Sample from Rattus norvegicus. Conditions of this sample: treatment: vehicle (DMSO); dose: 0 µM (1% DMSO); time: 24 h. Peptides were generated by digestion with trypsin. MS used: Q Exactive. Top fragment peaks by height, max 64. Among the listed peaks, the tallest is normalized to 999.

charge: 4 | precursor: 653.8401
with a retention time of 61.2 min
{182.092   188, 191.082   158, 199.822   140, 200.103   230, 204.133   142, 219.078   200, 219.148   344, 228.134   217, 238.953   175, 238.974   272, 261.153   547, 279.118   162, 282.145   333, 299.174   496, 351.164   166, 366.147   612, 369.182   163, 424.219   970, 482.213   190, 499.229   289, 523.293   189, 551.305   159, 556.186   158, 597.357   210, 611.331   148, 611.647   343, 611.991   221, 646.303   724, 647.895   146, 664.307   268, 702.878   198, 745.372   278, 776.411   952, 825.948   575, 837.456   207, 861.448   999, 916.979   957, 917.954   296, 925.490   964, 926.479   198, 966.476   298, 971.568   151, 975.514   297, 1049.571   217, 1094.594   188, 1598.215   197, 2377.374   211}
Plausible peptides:
  QAVSMFVQAVEEAKKEGGTVVYGGK, 0.99
Modified residues: none; Explained intensity: 73%; Backbone bonds with an ion: 15 of 24; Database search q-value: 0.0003; Observed mass: 2611.331 Da; Order not fixed by the main ion series: Q1-A2, S4-F6, E11-K14, G18-V20, G24-K25
Peaks accounted for:
{182.092   188 "b2-H2O", 191.082   158 "?", 199.822   140 "?", 200.103   230 "b2", 204.133   142 "y2", 219.078   200 "?", 219.148   344 "?", 228.134   217 "int(VQ)", 238.953   175 "?", 238.974   272 "?", 261.153   547 "y3", 279.118   162 "int(MF)", 282.145   333 "b3-NH3", 299.174   496 "b3", 351.164   166 "?", 366.147   612 "int(SMF)", 369.182   163 "b4-NH3", 424.219   970 "y4", 482.213   190 "?", 499.229   289 "b5-H2O", 523.293   189 "y5", 551.305   159 "?", 556.186   158 "?", 597.357   210 "?", 611.331   148 "?", 611.647   343 "b17 3+", 611.991   221 "?", 646.303   724 "b6-H2O", 647.895   146 "?", 664.307   268 "b6", 702.878   198 "y14-H2O 2+", 745.372   278 "b7-H2O", 776.411   952 "y15 2+", 825.948   575 "y16 2+", 837.456   207 "y9", 861.448   999 "y17 2+", 916.979   957 "b17 2+", 917.954   296 "?", 925.490   964 "y18 2+", 926.479   198 "?", 966.476   298 "y10", 971.568   151 "?", 975.514   297 "?", 1049.571   217 "?", 1094.594   188 "y11", 1598.215   197 "?", 2377.374   211 "?"}